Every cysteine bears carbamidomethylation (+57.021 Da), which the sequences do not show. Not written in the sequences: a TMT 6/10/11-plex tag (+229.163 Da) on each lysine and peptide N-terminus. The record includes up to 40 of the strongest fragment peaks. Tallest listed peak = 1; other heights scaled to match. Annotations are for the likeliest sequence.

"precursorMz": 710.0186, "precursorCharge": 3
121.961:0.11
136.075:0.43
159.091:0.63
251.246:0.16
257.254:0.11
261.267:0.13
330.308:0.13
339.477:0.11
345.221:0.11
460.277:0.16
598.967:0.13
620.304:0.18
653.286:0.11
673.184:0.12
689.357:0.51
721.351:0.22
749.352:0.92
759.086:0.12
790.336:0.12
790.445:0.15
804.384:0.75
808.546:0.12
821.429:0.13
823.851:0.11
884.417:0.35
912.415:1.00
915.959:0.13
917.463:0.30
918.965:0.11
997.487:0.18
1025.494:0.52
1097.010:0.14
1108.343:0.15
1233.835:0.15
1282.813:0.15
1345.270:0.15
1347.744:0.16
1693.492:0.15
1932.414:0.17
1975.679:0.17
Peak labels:
345.221,y3
689.357,y7
804.384,y8
917.463,y9
460.277,b2
620.304,b3
749.352,b4
912.415,b5
1025.494,b6
721.351,a4
884.417,a5
136.075,imm Y
159.091,imm W
Top candidate: VMCEYLWIDGTGEGIR [confident]
Modifications: only the fixed ones
Calculated mass: 2127.0332 Da
Cleavages seen: 9 of 15
Protein match: Glutamine synthetase (MGAL_10B038405, A0A8B6F225)
Location: 51-66
Taxon: Mytilus galloprovincialis
Neutral mass: 2127.034 Da

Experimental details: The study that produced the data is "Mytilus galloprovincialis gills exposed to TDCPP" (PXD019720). The sample was obtained from Mytilus galloprovincialis. Recorded for this sample: run type: fraction series; material: gills; mixed conditions: control, solvent control (acetone) and TDCPP 10 µg/L at 7 and 28 days; extract: high pH reversed-phase peptide fraction; fraction: fraction 4. Digestion was done with trypsin. The mass spectrometer used for acquisition was LTQ Orbitrap Elite.